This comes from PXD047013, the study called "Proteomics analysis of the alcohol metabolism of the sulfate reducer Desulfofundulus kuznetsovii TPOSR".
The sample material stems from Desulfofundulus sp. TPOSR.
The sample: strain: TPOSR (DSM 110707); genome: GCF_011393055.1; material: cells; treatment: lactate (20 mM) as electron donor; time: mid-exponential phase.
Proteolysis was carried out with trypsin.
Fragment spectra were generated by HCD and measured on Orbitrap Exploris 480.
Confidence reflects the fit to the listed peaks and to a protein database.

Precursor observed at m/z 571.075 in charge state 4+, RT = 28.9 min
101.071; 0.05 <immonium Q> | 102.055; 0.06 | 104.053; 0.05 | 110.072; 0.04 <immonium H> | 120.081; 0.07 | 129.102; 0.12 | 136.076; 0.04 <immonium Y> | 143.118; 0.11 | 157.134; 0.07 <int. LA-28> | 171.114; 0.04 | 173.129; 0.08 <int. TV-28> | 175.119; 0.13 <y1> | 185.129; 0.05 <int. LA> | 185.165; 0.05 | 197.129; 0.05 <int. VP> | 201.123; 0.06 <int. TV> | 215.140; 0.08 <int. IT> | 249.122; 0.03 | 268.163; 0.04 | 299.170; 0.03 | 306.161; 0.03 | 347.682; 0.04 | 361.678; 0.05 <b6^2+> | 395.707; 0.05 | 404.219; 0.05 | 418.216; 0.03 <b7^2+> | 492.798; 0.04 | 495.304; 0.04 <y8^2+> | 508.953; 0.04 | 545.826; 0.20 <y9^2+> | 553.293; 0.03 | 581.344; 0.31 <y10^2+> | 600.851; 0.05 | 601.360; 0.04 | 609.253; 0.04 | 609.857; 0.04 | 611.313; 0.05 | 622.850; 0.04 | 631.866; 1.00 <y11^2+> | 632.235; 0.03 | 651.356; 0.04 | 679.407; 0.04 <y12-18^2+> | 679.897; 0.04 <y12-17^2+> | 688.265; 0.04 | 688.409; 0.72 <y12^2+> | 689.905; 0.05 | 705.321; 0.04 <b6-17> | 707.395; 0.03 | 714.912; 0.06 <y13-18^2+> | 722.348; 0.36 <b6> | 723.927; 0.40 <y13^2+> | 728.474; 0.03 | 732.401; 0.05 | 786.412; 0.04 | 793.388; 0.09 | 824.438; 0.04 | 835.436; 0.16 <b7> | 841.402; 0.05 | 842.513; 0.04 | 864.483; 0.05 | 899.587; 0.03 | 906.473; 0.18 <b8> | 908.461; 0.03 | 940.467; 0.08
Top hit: ILHDDQLAITATTVRVPVYR
Confidence in the match: 90%
Could also be: n/a
Mods: none; Cleavages seen: 8 of 19; Protein match: Aspartate-semialdehyde dehydrogenase (asd, A0A1M6B6U7); Position in protein: 218-237; Residues whose order the peaks leave open: I1-Q6, T13-Y19